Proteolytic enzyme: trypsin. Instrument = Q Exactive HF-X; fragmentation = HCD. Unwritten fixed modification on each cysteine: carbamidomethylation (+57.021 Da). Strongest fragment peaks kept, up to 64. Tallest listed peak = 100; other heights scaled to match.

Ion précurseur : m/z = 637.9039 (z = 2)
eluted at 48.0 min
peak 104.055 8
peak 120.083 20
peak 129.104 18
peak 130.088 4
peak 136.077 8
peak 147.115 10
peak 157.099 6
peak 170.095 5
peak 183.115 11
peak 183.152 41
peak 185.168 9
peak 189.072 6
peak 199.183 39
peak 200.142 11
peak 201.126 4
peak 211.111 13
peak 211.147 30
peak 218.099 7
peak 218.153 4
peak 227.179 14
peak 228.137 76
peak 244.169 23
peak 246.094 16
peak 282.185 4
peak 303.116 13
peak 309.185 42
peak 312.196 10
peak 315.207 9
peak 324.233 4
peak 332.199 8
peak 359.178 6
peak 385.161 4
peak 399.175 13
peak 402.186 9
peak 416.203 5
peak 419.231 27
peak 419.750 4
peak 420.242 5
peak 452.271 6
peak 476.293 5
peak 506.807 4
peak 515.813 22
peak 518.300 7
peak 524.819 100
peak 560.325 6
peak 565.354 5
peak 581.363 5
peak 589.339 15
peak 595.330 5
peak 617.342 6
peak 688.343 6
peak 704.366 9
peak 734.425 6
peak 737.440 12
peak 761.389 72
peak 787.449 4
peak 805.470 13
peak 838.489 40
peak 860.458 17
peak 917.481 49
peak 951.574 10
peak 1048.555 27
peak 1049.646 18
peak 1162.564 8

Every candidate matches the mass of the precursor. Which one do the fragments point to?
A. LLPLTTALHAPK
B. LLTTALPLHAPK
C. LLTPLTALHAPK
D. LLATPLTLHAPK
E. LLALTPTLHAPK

It is A, LLPLTTALHAPK.

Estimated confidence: high
Peaks accounted for:
y10²⁺ 524.819
y8 838.489
a2 199.183
y2 244.169
y10-H2O²⁺ 515.813
y1-H2O 129.104
b2 227.179
y7 737.440
y1 147.115
int. PLT 312.196
y9 951.574
y3 315.207
y4 452.271
y9²⁺ 476.293
y11²⁺ 581.363
y5 565.354
y1-NH3 130.088
b3 324.233
y8²⁺ 419.750